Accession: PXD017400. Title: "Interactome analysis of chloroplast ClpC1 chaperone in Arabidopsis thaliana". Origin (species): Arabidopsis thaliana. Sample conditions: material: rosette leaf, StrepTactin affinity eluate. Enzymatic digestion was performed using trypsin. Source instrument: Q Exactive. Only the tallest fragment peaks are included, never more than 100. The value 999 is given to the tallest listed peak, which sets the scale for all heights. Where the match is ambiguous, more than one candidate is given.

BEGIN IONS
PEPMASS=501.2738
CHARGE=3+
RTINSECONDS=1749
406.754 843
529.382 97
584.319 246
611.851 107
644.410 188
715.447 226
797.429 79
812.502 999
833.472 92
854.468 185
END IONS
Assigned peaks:
529.382 → y4
644.410 → y5
715.447 → y6
812.502 → y7
406.754 → y7²⁺
611.851 → y11-NH3²⁺
Best hit: FDQEGLPADLIKR (confidence 90%)
Mods: none; Calculated mass: 1500.7936 Da; Bonds covered: 4 of 12; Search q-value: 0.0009; Order not fixed by the main ion series: F1-L6, L10-R13